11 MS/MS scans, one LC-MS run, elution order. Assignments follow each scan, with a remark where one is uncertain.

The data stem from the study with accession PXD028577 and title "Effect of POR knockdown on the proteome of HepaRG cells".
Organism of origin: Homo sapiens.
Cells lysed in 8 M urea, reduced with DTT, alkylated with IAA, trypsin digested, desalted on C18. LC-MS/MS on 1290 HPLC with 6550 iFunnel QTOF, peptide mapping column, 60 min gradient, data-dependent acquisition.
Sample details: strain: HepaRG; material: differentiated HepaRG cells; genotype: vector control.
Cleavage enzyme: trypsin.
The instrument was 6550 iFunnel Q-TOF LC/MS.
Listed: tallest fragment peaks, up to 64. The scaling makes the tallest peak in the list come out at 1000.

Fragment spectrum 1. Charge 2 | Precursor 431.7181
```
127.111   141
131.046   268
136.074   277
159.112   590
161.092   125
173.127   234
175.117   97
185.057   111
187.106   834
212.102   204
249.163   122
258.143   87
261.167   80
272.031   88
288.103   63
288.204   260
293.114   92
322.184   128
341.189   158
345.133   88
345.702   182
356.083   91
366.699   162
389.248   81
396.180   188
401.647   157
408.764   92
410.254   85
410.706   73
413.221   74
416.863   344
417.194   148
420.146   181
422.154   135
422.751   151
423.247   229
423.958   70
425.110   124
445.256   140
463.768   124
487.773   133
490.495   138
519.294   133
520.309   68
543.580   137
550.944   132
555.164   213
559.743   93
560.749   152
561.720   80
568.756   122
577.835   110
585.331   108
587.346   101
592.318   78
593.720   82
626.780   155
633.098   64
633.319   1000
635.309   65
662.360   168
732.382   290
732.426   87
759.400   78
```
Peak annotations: b1+ 131.046, y1+ 175.117, b2-H2O+ 212.102, y2+ 288.204, y6++ 366.699, y3+ 389.248, y5+ 633.319, y6+ 732.382
Hits:
* (carb)-SVDETLR 0.90
Mods: carbamylation on the N-terminus
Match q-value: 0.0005

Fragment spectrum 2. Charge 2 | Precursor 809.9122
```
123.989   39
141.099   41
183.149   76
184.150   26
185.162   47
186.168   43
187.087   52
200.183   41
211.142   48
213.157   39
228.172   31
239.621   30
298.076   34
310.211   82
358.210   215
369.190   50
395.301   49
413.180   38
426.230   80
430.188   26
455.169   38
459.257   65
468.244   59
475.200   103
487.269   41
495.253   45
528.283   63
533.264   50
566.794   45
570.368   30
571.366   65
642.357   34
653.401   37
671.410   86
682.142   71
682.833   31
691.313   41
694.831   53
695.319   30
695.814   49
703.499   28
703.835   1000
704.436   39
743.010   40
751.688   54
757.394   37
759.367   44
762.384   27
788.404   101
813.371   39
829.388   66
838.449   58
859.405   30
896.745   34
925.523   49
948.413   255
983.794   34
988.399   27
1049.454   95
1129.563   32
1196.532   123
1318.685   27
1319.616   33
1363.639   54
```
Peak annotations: int IP-CO 183.149, int IP-CO M+1 184.150, a2+ 185.162, int IP 211.142, b2+ 213.157, b3+ 310.211, int PLF 358.210, int PLFT 459.257, b5+ 570.368, b6-H2O+ 653.401, b6+ 671.410, y11-H2O++ 694.831, y11-NH3++ 695.319, y11-NH3++ M+1 695.814, y11++ 703.835, y7+ 948.413, y8+ 1049.454, y9+ 1196.532
Hits:
* VIPLFTPQC(cam)GK(carb)C(cam)R 0.40

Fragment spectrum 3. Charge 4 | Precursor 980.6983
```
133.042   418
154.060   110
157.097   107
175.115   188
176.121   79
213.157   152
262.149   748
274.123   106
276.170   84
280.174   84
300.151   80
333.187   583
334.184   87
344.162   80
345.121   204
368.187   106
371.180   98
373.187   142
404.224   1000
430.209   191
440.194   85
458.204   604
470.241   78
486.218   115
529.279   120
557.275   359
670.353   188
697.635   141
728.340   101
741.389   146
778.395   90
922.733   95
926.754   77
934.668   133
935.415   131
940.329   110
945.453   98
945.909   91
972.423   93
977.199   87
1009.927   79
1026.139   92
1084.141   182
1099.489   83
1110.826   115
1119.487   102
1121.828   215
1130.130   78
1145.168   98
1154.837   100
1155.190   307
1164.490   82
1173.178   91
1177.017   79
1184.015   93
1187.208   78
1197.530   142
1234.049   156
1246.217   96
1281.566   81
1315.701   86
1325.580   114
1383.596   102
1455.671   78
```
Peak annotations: immonium C(cam) 133.042, a2+ 157.097, y1+ 175.115, int IV 213.157, y2+ 262.149, int LAD 300.151, y3+ 333.187, b3+ 345.121, int C(cam)IV 373.187, y4+ 404.224, a4+ 430.209, b4-H2O+ 440.194, b4+ 458.204, int PC(cam)IV 470.241, a5+ 529.279, b5+ 557.275, b6+ 670.353, b7+ 741.389, y33++++ 934.668, y17++ 1009.927, y29+++ 1084.141, y30+++ 1121.828, y31+++ 1154.837, y23++ 1325.580, b14+ 1455.671
Hits:
* SPC(cam)IVLADADLDNAVEFAHHGVFYHQGQC(triox)C(cam)IAASR 0.30

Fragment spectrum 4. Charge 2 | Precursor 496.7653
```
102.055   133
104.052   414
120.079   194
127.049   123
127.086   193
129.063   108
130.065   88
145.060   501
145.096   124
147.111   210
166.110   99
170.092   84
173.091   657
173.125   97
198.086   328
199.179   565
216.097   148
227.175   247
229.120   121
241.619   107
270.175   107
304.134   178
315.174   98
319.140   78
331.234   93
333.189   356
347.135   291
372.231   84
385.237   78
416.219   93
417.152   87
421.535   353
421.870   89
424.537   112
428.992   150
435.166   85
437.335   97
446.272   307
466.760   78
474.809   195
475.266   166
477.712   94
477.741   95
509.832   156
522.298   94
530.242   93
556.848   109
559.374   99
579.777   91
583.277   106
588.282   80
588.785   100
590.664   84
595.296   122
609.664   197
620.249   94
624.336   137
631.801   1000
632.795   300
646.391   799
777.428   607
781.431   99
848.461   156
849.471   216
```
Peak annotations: immonium M 104.052, b1+ 145.060, y1+ 147.111, b2-H2O+ 198.086, b2+ 216.097, a3+ 319.140, y2+ 333.189, b3+ 347.135, y7-NH3++ 416.219, y3+ 446.272, y5+ 646.391, y6+ 777.428, y7+ 848.461
Hits:
* (carb)-TAMSLLWK 0.90
Mods: carbamylation on the N-terminus
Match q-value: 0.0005

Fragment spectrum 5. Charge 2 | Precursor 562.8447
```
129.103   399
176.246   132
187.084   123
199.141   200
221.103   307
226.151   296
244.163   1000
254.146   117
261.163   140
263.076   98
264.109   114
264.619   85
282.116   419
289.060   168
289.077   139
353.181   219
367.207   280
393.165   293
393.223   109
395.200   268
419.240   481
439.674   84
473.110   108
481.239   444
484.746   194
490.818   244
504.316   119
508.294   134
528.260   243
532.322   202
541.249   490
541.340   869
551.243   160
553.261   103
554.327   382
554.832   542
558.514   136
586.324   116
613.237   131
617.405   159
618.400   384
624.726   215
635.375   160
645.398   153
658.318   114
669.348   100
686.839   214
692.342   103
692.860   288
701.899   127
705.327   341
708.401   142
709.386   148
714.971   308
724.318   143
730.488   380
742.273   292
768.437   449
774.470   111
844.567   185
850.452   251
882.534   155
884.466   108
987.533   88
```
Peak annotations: y1-H2O+ 129.103, y2+ 244.163, b2-H2O+ 264.109, b2+ 282.116, a3+ 367.207, b3+ 395.200, y8++ 490.818, y4+ 504.316, b4+ 508.294, precursor-NH3++ 554.327, y5+ 617.405, y6+ 730.488, b6+ 768.437
Hits:
* (carb)-THILLFLPK 0.85
Mods: carbamylation on the N-terminus
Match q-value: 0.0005

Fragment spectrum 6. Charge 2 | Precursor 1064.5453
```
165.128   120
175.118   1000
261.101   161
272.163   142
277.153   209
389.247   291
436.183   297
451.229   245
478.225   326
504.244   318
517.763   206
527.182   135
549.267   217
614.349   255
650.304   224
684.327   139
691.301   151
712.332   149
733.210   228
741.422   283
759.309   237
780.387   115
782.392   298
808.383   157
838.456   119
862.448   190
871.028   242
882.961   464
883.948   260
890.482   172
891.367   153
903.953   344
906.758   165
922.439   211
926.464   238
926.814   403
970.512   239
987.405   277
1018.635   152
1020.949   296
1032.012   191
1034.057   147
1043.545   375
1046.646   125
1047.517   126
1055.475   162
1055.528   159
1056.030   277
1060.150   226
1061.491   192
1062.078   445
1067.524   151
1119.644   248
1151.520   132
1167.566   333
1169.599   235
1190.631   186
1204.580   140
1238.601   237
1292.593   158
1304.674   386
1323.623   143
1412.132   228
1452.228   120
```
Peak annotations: y1+ 175.118, b2+ 277.153, y3+ 389.247, int YSNA 436.183, b4+ 478.225, b5+ 549.267, a6+ 684.327, b6+ 712.332, b7-NH3+ 808.383, y15++ 882.961, y7+ 890.482, b8-NH3+ 922.439, y16++ 926.464, precursor-H2O++ 1055.528, precursor-NH3++ 1056.030, b10+ 1167.566, b11+ 1238.601
Hits:
* LYSNAYLNDLAGC(cam)IK(carb)TLR 0.60

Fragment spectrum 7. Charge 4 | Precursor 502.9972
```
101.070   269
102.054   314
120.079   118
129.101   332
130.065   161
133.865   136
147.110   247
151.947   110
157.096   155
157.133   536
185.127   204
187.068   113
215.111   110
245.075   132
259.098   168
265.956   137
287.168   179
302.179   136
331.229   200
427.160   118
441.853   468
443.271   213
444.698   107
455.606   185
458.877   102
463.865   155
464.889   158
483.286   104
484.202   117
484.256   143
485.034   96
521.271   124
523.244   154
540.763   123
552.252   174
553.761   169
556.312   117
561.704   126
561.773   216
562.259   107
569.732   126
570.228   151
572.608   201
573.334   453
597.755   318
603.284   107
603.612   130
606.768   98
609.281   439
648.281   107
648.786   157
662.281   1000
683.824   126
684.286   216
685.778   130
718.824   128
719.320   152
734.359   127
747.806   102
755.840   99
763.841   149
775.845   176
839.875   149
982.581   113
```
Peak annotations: immonium Q 101.070, immonium E 102.054, y1-H2O+ 129.101, y1+ 147.110, a2+ 157.133, b2+ 185.127, y5++ 287.168, y3+ 331.229, b5+ 483.286, y5-NH3+ 556.312, y5+ 573.334, y12++ 683.824, y13++ 763.841
Hits:
* ALNALC(cam)DGLIDELNQALK and a calcium ion in place of two protons (+37.947 Da), position not fixed by the fragments 0.40

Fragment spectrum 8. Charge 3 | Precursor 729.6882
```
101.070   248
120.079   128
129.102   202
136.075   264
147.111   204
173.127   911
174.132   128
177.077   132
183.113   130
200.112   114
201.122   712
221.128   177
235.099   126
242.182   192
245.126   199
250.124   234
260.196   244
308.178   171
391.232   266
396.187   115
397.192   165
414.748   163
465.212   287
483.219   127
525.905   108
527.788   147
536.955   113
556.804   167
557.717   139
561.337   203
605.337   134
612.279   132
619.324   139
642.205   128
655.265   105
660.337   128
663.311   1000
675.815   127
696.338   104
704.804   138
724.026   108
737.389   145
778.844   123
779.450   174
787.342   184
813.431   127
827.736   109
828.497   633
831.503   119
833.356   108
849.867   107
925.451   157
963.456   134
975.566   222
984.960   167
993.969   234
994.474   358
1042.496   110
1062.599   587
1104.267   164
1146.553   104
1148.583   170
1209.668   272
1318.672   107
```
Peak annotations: immonium F 120.079, y1-H2O+ 129.102, y1+ 147.111, a2+ 173.127, b2-H2O+ 183.113, b2+ 201.122, y2-H2O+ 242.182, y2+ 260.196, y6-NH3++ 308.178, y10++ 556.804, b12++ 655.265, b13++ 704.804, y7+ 779.450, b16-H2O++ 833.356, y18-H2O++ 984.960, y18++ 993.969, y18++ M+1 994.474
Hits:
* TVIGDHGDELFSVFGAPFLK + a potassium ion in place of a proton (+37.956 Da) (site open) 0.35

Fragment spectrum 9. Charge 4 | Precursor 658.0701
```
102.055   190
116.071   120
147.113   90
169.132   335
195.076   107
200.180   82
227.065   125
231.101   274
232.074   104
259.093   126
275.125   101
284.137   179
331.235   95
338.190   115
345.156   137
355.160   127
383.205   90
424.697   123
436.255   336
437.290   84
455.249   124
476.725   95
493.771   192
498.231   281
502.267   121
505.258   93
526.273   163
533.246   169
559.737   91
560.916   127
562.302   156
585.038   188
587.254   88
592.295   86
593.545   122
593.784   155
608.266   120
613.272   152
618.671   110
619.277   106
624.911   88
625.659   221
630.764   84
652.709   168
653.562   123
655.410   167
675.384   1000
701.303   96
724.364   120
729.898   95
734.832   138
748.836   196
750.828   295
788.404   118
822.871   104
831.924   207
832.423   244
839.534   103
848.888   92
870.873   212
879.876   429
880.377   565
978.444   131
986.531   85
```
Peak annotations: a1+ 102.055, y1+ 147.113, a2+ 231.101, b2+ 259.093, y3+ 331.235, int LC(cam)A 345.156, int PWV 383.205, y8++ 436.255, y9++ 493.771, int PWVD 498.231, y5+ 562.302, y21++++ 593.545, precursor-H2O++++ 653.562, y6+ 675.384, y14++ 788.404, y15++ 831.924, y15++ M+1 832.423, y9+ 986.531
Hits:
* EEPWVDPNSPVLLEDPVLC(cam)ALAK plus a potassium ion in place of a proton (+37.956 Da), site not determined 0.40

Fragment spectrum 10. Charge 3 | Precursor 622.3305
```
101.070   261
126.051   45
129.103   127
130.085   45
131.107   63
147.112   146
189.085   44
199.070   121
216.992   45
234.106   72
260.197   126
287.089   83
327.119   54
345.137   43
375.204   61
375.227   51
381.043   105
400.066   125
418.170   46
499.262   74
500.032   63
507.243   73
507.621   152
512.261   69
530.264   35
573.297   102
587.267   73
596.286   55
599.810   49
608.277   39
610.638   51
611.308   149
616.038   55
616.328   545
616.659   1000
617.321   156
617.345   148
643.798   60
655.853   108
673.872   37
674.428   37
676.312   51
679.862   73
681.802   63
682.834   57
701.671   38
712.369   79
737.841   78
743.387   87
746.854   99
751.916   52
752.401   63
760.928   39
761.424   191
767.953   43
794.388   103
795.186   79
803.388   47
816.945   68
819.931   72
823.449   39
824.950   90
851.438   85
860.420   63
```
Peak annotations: immonium Q 101.070, y1-H2O+ 129.103, y1-NH3+ 130.085, y1+ 147.112, a2+ 189.085, b2-H2O+ 199.070, y2+ 260.197, b3+ 345.137, precursor-H2O+++ 616.328, precursor-NH3+++ 616.659, y12++ 655.853, y6+ 674.428, y14-H2O++ 751.916, y14-NH3++ 752.401, y14++ 760.928, y15++ 824.950
Hits:
* ESQPLLGTVIDGMLLLK + a calcium ion in place of two protons (+37.947 Da) (site open) 0.40

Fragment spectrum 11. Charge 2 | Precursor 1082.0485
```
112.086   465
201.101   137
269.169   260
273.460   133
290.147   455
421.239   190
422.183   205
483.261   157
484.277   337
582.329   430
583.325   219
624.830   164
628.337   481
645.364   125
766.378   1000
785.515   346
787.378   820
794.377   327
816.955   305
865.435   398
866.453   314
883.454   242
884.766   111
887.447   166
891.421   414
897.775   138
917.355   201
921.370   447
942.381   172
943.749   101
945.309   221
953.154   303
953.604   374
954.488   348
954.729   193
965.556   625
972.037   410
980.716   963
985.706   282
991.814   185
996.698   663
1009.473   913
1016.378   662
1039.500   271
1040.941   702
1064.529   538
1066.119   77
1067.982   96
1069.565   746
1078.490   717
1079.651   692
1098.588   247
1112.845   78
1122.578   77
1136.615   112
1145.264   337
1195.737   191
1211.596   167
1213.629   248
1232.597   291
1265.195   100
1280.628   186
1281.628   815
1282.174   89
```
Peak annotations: immonium R-NH3 112.086, y2+ 290.147, b4+ 483.261, b5+ 582.329, b7-H2O+ 766.378, y6+ 794.377, b8-H2O+ 865.435, b8+ 883.454, b9+ 954.488, y9+ 1009.473, b11-H2O+ 1136.615, y12+ 1280.628
Hits:
* C(pyrocam)LLLVDSVASLGGTPLYMDR 0.35